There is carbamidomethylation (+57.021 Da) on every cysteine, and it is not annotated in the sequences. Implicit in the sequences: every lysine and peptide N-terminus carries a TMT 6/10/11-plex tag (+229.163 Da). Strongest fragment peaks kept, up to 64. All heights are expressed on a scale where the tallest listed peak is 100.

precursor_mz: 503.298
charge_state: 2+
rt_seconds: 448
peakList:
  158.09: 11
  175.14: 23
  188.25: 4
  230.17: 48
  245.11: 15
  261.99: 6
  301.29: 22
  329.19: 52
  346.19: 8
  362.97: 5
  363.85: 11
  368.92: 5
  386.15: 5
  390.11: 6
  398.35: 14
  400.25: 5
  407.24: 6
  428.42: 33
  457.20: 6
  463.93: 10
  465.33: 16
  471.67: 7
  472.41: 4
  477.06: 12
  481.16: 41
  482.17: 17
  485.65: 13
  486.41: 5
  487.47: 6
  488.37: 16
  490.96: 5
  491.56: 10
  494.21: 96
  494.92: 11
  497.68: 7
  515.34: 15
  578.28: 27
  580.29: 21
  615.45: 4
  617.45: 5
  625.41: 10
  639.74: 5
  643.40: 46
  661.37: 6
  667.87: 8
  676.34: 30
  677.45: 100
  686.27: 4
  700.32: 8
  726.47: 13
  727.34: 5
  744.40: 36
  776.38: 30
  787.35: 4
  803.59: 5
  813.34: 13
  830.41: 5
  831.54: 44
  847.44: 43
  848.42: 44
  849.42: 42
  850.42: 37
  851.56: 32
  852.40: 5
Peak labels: 175.14 (y1 +R), 578.28 (y5), 677.45 (y6 +V), 329.19 (b1 +V), 428.42 (b2 +V), 515.34 (b3 +S), 643.40 (b4 +Q), 744.40 (b5 +T), 831.54 (b6 +S), 158.09 (y1-NH3), 245.11 (y2-NH3), 346.19 (y3-NH3), 625.41 (b4-H2O), 726.47 (b5-H2O), 301.29 (a1), 400.25 (a2), 487.47 (a3), 615.45 (a4), 494.21 (parent-H2O^2)
Leading candidate: VVSQTSR
Reliability: 99%
Competing matches: n/a
Theoretical neutral mass: 1004.5817 Da; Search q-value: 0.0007; Source protein: Signal peptide peptidase-like 2B (Sppl2b, Q3TD49); Species: Mus musculus

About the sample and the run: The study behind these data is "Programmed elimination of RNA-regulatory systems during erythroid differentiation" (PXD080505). The study's record names Homo sapiens and Mus musculus. Sample conditions: material: sorted blood reticulocytes; method: TMT multiplexed, SPS-MS3 with FAIMS; fraction: BPRP fraction 02. The proteins underwent trypsin digestion. The method of fragmentation was CID. Low-resolution MS/MS; allow 0.5 m/z on fragment masses.